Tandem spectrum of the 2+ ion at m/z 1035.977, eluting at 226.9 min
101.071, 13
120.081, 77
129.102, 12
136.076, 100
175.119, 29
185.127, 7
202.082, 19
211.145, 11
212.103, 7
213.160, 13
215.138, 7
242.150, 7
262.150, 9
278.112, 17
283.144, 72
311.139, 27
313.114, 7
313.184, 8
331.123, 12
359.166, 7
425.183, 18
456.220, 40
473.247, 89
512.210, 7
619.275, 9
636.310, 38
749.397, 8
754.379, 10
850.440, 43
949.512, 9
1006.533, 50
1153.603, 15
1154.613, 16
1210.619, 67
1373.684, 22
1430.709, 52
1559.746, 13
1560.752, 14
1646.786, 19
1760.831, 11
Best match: FYNSEGYGFGVTLYPNSR (prob. 99%)
Mods: none | Monoisotopic mass: 2069.9483 Da | Intensity explained: 91% | Stretches of unproven order: F1-Y2, P15-N16
What each peak is:
175.119  y1
262.150  y2
473.247  y4
636.310  y5
749.397  y6
850.440  y7
949.512  y8
1006.533  y9
1153.603  y10
1210.619  y11
1373.684  y12
1430.709  y13
1559.746  y14
1646.786  y15
1760.831  y16
311.139  b2
425.183  b3
512.210  b4
359.166  y3-NH3
456.220  y4-NH3
283.144  a2
202.082  internal NS
212.103  internal PN
215.138  internal TL
278.112  internal YN
313.114  internal NSE-H2O
331.123  internal NSE
120.081  F immonium
136.076  Y immonium
1154.613  y10 isotope
1560.752  y14 isotope

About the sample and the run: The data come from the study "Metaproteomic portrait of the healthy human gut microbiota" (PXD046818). Proteolysis: trypsin. The measurements used orbitrap as the mass spectrometer and HCD for fragmentation.